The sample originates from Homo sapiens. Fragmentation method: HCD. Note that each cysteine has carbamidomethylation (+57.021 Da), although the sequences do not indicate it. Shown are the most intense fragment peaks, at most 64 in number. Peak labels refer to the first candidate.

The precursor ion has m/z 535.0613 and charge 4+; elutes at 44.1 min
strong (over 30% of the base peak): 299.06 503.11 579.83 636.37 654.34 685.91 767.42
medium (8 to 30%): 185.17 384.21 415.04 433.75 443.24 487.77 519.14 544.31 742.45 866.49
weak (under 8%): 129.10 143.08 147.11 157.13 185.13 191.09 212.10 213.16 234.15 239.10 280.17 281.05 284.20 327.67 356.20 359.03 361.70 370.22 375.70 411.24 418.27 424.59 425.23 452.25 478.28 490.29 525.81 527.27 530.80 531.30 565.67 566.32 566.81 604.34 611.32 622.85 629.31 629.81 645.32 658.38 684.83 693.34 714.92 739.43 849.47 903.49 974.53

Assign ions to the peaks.
129.10 y1-H2O; 147.11 y1; 157.13 int. IA-CO; 185.13 int. IA; 185.17 int. IV-CO; 212.10 int. PN; 213.16 int. IV; 234.15 y2; 284.20 int. VIA; 327.67 b6++; 356.20 b3; 375.70 b7-NH3++; 384.21 b7++; 418.27 y4; 424.59 y13+++; 425.23 b4-H2O; 433.75 b8++; 443.24 b4; 452.25 y9++; 487.77 y10++; 490.29 b9++; 525.81 b10++; 544.31 y11++; 565.67 y17+++; 579.83 y12++; 604.34 y6; 636.37 y13++; 654.34 b6; 685.91 y14++; 739.43 a7; 742.45 y15++; 767.42 b7; 849.47 b8-NH3; 866.49 b8; 903.49 y9; 974.53 y10

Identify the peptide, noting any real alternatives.
RQASPNIVIALAGNKADLASK
Reliability: 0.99
Lower-ranked matches: none

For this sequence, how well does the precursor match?
The m/z should be 535.0577 in theory, so the error is +6.8 ppm.